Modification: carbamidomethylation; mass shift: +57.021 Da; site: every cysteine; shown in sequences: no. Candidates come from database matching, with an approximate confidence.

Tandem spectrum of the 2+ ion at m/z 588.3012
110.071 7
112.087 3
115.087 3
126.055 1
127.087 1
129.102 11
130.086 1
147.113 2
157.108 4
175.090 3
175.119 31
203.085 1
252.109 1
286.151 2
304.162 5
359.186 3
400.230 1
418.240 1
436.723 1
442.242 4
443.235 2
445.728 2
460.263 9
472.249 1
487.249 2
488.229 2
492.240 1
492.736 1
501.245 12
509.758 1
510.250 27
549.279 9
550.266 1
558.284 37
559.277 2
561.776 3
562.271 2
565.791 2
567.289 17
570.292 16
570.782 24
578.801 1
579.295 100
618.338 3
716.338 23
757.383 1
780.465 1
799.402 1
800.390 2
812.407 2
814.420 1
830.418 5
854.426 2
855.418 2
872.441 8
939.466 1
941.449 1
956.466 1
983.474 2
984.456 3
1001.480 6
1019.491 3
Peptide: AMRELDRER, 99%
Mods: none | Formula: C46H82N18O16S | Precursor error: +0.1 ppm | Matched intensity: 54% | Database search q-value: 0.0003 | From protein: Charged multivesicular body protein 2a (CHMP2A, O43633) | Organism: Homo sapiens | Observed mass: 1174.588 Da | Stretches of unproven order: A1-M2, L5-D6
Fragment ions: y1 +R 175.12; y2 +E 304.16; y3 +R 460.26; b2 +AM 203.09; b3 +R 359.19; b4 +E 488.23; b6 +LD 716.34; b7 +R 872.44; b7(2+) 436.72; b8 +E 1001.48; b8(2+) 501.25; y1-H2O 157.11; y2-H2O 286.15; y3-NH3 443.24; y6-H2O 799.40; y6-NH3 800.39; b7-H2O 854.43; b7-NH3 855.42; b8-H2O 983.47; b8-NH3 984.46; b8-H2O(2+) 492.24; b8-NH3(2+) 492.74; a2 175.09; precursor-H2O(2+) 579.30; imm. R-NH3 112.09

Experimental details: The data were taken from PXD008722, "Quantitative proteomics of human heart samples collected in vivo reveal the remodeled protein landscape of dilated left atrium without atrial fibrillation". Taxon: Homo sapiens. Experimental condition: material: right atrium biopsy; clinical group: mitral valve regurgitation; fraction: 1. Digestion of the proteins employed trypsin. Data were collected with HCD fragmentation on Q Exactive.